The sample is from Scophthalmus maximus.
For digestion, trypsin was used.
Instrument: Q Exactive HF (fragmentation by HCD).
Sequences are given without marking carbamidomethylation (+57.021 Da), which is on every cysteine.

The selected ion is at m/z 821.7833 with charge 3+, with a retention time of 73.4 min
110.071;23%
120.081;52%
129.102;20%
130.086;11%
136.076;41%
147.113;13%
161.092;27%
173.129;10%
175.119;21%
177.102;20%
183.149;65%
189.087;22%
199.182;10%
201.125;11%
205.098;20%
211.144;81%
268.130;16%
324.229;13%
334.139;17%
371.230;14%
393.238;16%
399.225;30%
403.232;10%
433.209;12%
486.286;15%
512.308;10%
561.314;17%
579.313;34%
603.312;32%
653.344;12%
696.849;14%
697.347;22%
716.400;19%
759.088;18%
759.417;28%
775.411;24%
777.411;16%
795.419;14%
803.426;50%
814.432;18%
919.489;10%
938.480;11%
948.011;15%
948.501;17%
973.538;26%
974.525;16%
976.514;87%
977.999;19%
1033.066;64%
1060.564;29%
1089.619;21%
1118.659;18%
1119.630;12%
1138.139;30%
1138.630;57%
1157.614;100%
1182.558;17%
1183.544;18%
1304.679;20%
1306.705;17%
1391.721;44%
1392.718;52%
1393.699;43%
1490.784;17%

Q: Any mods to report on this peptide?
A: No.

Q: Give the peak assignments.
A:
175.119,y_1 +R
403.232,y_3 +VE
603.312,y_5 +AE
716.400,y_6 +L
803.426,y_7 +S
1060.564,y_10 +SGL
1157.614,y_11 +P
579.313,y_11^2+
1304.679,y_12 +F
1391.721,y_13 +S
814.432,y_15^2+ +HV
919.489,y_17^2+ +PI
948.011,y_18^2+ +G
976.514,y_19^2+ +G
1033.066,y_20^2+ +I
1089.619,y_21^2+ +L
1138.139,y_22^2+ +P
759.088,y_22^3+
189.087,b_2 +TS
399.225,b_4 +PL
512.308,b_5 +I
973.538,b_10
1306.705,b_13 +VSF
1490.784,b_15 +PS
268.130,b_3-18
161.092,a_2
371.230,a_4
173.129,int(LS-28)
183.149,int(PL-28)
201.125,int(LS)
211.144,int(PL)
324.229,int(PLI)
110.071,immonium H
120.081,immonium F
759.417,y_22^3+ 13C
1392.718,y_13 13C

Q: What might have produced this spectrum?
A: TSPLIGGPIHVSFPSGLSLAEVER (firm)
Probably co-isolated: GFEVLYMTEPIDEYCVQQLK [z=3] - y_1 147.113, b_2 205.098, b_3 334.139, b_4 433.209, y_6 775.411, y_7 938.480